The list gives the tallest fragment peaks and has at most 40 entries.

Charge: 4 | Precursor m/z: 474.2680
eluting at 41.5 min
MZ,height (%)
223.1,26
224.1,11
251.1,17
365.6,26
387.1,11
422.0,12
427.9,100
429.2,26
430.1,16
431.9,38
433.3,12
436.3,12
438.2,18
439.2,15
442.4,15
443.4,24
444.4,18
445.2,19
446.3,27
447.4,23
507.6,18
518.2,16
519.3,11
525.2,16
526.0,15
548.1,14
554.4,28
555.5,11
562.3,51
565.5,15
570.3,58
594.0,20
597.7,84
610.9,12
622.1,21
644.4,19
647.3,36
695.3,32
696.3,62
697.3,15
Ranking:
1. SVHQTVLDKLEVVDRR | 99%
PTMs: none; Chemical formula: C81H140N26O26; Calculated monoisotopic mass: 1893.0432 Da; Explained intensity: 17%; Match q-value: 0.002; Residues whose order the peaks leave open: S1-V2, H3-V6, D8-E11, D14-R16
Peak labels:
431.9  b8-H2O^2
446.3  y3
565.5  y9^2
570.3  y14^3
622.1  y10^2
644.4  y5

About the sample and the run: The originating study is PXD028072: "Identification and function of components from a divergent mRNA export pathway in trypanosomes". The sample was taken from Trypanosoma cruzi Dm28c. Experimental condition: strain: Dm28c; genotype: wild type. For digestion, trypsin was used. What were the spectra measured on? LTQ Orbitrap XL ETD. MS2 resolution: low (0.5 m/z tolerance).